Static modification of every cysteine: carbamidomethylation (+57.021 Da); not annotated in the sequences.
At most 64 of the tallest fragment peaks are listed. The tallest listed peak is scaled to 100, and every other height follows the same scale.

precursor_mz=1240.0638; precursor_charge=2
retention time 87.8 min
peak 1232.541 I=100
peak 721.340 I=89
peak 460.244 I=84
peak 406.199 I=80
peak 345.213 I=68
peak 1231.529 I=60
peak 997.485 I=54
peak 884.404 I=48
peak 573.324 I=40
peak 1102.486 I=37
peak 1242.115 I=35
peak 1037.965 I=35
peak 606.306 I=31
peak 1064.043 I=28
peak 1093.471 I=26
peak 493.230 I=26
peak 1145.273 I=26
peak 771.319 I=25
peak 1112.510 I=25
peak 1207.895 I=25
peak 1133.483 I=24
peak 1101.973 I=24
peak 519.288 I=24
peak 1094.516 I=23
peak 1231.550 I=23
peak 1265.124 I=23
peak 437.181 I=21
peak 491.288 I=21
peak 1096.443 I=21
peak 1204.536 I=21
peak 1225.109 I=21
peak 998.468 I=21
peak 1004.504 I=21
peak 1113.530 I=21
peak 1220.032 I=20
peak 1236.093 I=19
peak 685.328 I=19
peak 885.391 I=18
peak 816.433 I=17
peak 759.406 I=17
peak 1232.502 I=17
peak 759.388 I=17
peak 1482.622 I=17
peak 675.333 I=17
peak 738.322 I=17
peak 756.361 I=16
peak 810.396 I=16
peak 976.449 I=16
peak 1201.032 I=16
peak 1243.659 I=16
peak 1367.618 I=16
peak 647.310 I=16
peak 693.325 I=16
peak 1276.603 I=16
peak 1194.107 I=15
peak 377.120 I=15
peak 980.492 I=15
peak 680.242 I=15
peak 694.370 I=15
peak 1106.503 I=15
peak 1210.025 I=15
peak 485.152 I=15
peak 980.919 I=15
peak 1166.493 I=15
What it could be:
1) LYEISDYLNYDNCGWIDPTK	0.99
Formula: C112H159N25O37S
Calculated monoisotopic mass: 2478.1049 Da
Bonds covered: 13 of 19
Neutral mass: 2478.113 Da
Order taken from the database: L1-Y2, N9-N12, P18-K20
Peaks accounted for: 345.21 y3; 460.24 y4; 573.32 y5; 759.41 y6; 816.43 y7; 976.45 y8; 1482.62 y12; 980.92 y16²⁺; 1101.97 y18²⁺; 406.20 b3; 519.29 b4; 606.31 b5; 721.34 b6; 884.40 b7; 997.49 b8; 1093.47 y18-NH3²⁺; 1094.52 b9-NH3; 491.29 a4; 1231.55 precursor-NH3²⁺; 493.23 YEIS internal

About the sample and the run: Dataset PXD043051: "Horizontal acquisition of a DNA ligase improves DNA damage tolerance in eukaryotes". Sample source (organism): Adineta vaga. Recorded for this sample: material: whole animal soluble protein extract. Peptides were generated by digestion with trypsin. Instrument: timsTOF Pro.